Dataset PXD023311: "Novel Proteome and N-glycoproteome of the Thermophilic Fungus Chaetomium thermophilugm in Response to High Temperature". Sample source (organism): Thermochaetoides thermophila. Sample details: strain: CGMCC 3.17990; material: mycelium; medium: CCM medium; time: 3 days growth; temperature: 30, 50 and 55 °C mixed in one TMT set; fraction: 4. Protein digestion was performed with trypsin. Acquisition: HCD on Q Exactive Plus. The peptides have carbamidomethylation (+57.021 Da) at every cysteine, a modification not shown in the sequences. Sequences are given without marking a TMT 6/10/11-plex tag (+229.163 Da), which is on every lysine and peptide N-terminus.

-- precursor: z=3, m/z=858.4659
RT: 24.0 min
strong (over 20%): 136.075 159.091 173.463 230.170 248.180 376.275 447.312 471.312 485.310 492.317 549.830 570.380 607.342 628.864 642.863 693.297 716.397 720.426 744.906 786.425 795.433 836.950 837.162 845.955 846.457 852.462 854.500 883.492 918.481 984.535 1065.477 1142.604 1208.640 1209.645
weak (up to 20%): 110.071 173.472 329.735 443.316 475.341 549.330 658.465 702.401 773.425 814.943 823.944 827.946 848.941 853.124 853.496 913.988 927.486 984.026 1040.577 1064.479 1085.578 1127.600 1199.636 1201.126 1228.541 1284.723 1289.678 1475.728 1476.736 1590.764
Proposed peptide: AKPLDN[Deamidated]GEFGTTYLCAK
Match probability: 99%
Chemical formula: C107[13C]12H188N23[15N]3O34S | Monoisotopic mass: 2572.3816 Da | Mass error: -2.2 ppm | Matched intensity: 62% | Cleavages seen: 12 of 16 | Neutral mass: 2572.376 Da | Order taken from the database: A1-K2, P3-D5, G7-E8
Interpreted peaks: 376.275 -> y(1)+ | 447.312 -> y(2)+ | 607.342 -> y(3)+ | 720.426 -> y(4)+ | 883.492 -> y(5)+ | 984.535 -> y(6)+ | 1085.578 -> y(7)+ | 1142.604 -> y(8)+ | 1289.678 -> y(9)+ | 1475.728 -> y(11)+ | 1590.764 -> y(12)+ | 658.465 -> b(2)+ | 329.735 -> b(2)++ | 492.317 -> b(5)++ | 549.830 -> b(6)++ | 1284.723 -> b(8)+ | 642.863 -> b(8)++ | 716.397 -> b(9)++ | 744.906 -> b(10)++ | 795.433 -> b(11)++ | 845.955 -> b(12)++ | 927.486 -> b(13)++ | 984.026 -> b(14)++ | 786.425 -> b(11)-H2O++ | 836.950 -> b(12)-H2O++ | 918.481 -> b(13)-H2O++ | 852.462 -> precursor-H2O+++ | 136.075 -> imm(Y) | 230.170 -> cleaved tag | 846.457 -> b(12)++ 13C | 1476.736 -> y(11)+ 13C